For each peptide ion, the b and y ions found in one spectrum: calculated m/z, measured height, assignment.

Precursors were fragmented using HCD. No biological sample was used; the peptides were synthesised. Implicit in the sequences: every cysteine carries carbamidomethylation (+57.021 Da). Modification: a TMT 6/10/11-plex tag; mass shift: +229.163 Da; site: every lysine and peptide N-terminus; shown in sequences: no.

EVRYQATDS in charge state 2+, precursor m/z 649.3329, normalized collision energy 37
```
106.050:0.03 = y1
221.077:0.08 = y2
322.124:0.03 = y3
359.213:0.15 = b1
389.226:0.04 = b4 2+
453.256:0.09 = b5 2+
458.281:0.08 = b2
488.774:0.05 = b6 2+
539.298:0.11 = b7 2+
596.812:1.00 = b8 2+
777.446:0.08 = b4
840.385:0.03 = y7
905.504:0.04 = b5
939.453:0.27 = y8
976.541:0.04 = b6
```

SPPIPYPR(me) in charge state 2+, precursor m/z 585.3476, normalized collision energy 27
```
189.135:0.08 = y1
286.187:0.03 = y2
317.202:1.00 = b1
414.255:0.02 = b2
427.250:0.50 = y7 2+
546.303:0.12 = y4
624.392:0.34 = b4
756.440:0.08 = y6
853.493:0.76 = y7
884.508:0.26 = b6
981.561:0.03 = b7
```

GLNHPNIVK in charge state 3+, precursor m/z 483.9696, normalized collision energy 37
```
287.192:0.06 = b1
326.192:0.14 = b4 2+
374.719:0.02 = b5 2+
376.276:0.65 = y1
400.276:0.21 = b2
431.740:0.19 = b6 2+
475.344:0.70 = y2
488.282:0.03 = b7 2+
514.319:1.00 = b3
537.817:0.01 = b8 2+
588.428:0.34 = y3
651.378:0.49 = b4
702.471:0.33 = y4
799.524:0.18 = y5
```

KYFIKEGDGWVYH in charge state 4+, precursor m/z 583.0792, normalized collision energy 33
```
156.077:1.00 = y1
294.218:0.04 = b1 2+
319.140:0.26 = y2
375.749:0.01 = b2 2+
418.208:0.02 = y3
449.284:0.04 = b3 2+
456.639:0.02 = b5 3+
499.653:0.04 = b6 3+
505.826:0.02 = b4 2+
557.002:0.29 = b8 3+
576.010:0.28 = b9 3+
587.428:0.02 = b1
638.036:0.63 = b10 3+
661.309:0.02 = y5
671.059:0.49 = b11 3+
684.455:0.02 = b5 2+
725.413:0.12 = b12 3+
835.000:0.05 = b8 2+
863.511:0.08 = b9 2+
956.550:0.15 = b10 2+
1006.085:0.06 = b11 2+
```

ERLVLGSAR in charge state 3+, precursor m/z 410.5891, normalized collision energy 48
```
175.119:1.00 = y1
246.156:0.12 = y2
258.161:0.60 = b2 2+
314.703:0.11 = b3 2+
333.188:0.10 = y3
358.227:0.28 = y7 2+
359.213:0.42 = b1
364.237:0.13 = b4 2+
390.210:0.66 = y4
420.779:0.04 = b5 2+
436.277:0.04 = y8 2+
449.290:0.13 = b6 2+
492.806:0.01 = b7 2+
503.294:0.46 = y5
515.314:0.06 = b2
602.362:0.20 = y6
628.398:0.02 = b3
715.446:0.10 = y7
727.466:0.04 = b4
```

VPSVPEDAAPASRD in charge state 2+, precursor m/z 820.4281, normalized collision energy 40
```
290.146:0.03 = y2
329.239:1.00 = b1
377.178:0.05 = y3
426.291:0.03 = b2
448.215:0.01 = y4
513.323:0.16 = b3
514.736:0.01 = y10 2+
545.268:0.16 = y5
612.392:0.16 = b4
616.305:0.07 = y6
687.342:0.63 = y7
802.369:0.09 = y8
931.412:0.02 = y9
953.514:0.04 = b7
1024.551:0.02 = b8
1028.464:0.21 = y10
1095.588:0.02 = b9
1127.533:0.02 = y11
1214.565:0.03 = y12
1311.618:0.32 = y13
```

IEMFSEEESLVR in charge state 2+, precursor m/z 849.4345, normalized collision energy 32
```
175.119:0.98 = y1
274.187:0.10 = y2
343.254:1.00 = b1
387.271:0.07 = y3
472.297:0.95 = b2
474.303:0.69 = y4
474.735:0.09 = y8 2+
548.269:0.16 = y9 2+
603.337:0.91 = b3
732.389:0.35 = y6
750.406:0.41 = b4
837.438:0.24 = b5
861.431:0.10 = y7
948.463:0.41 = y8
966.480:0.53 = b6
1095.532:0.89 = y9
1224.566:0.48 = b8
1226.572:0.63 = y10
1311.598:0.38 = b9
1355.615:0.93 = y11
1424.682:0.17 = b10
1523.750:0.38 = b11
```

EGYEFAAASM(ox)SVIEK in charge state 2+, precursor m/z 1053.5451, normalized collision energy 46
```
359.213:0.55 = b1
376.276:0.58 = y1
416.234:0.54 = b2
505.318:0.32 = y2
579.298:0.51 = b3
618.402:0.19 = y3
708.340:1.00 = b4
717.471:0.15 = y4
804.503:0.06 = y5
855.409:0.47 = b5
926.446:0.41 = b6
997.483:0.20 = b7
1068.520:0.08 = b8
1155.552:0.05 = b9
```

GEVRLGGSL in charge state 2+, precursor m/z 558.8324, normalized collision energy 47
```
132.102:0.29 = y1
219.134:0.25 = y2
276.155:0.02 = y3
287.192:0.14 = b1
333.177:0.05 = y4
336.206:0.23 = b4 2+
416.234:1.00 = b2
421.258:0.01 = b6 2+
446.261:0.04 = y5
449.769:0.03 = b7 2+
493.285:0.06 = b8 2+
515.303:0.43 = b3
602.362:0.06 = y6
701.430:0.30 = y7
830.473:0.06 = y8
```

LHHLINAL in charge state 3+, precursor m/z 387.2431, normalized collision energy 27
```
132.102:0.25 = y1
203.139:0.05 = y2
309.190:0.61 = b3 2+
343.254:0.02 = b1
365.732:0.63 = b4 2+
422.274:0.30 = b5 2+
479.295:1.00 = b6 2+
480.313:0.30 = b2
514.814:0.51 = b7 2+
617.372:0.16 = b3
730.456:0.05 = b4
```

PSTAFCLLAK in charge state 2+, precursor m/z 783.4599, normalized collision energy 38
```
376.276:1.00 = y1
414.255:0.22 = b2
447.313:0.46 = y2
515.303:0.33 = b3
560.397:0.29 = y3
586.340:0.33 = b4
673.481:0.15 = y4
733.408:0.27 = b5
833.512:0.23 = y5
893.439:0.28 = b6
980.580:0.23 = y6
1006.523:0.25 = b7
1051.617:0.19 = y7
1119.607:0.29 = b8
1152.665:0.08 = y8
1190.644:0.18 = b9
```

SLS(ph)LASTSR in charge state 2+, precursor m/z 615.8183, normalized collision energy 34
```
175.119:1.00 = y1
262.151:0.25 = y2
317.202:0.57 = b1
363.199:0.21 = y3
430.286:0.28 = b2
450.231:0.39 = y4
521.268:0.30 = y5
634.352:0.67 = y6
781.406:0.17 = b5
```

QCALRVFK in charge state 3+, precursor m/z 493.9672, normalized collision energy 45
```
120.081:0.32 = F immonium
358.229:0.64 = b1
376.276:0.72 = y1
389.760:0.02 = y4 2+
429.745:0.23 = b5 2+
446.303:0.03 = y5 2+
479.279:0.03 = b6 2+
481.821:0.05 = y6 2+
518.259:1.00 = b2
523.344:0.84 = y2
552.813:0.02 = b7 2+
589.297:0.87 = b3
622.413:0.40 = y3
702.381:0.35 = b4
858.482:0.01 = b5
1104.619:0.02 = b7
1122.666:0.03 = y7
```

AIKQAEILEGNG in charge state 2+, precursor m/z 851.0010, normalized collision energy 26
```
190.082:0.02 = y2
247.104:0.02 = y3
301.207:0.03 = b1
376.146:0.03 = y4
414.291:0.03 = b2
489.230:0.05 = y5
550.347:0.19 = b6 2+
602.314:0.02 = y6
606.889:0.35 = b7 2+
663.431:0.50 = b8 2+
727.953:1.00 = b9 2+
756.464:0.31 = b10 2+
771.549:0.04 = b3
813.485:0.47 = b11 2+
899.608:0.03 = b4
930.453:0.01 = y9
970.645:0.04 = b5
1099.688:0.08 = b6
1212.772:0.13 = b7
1287.711:0.04 = y10
1325.856:0.08 = b8
1400.795:0.03 = y11
1454.898:0.02 = b9
```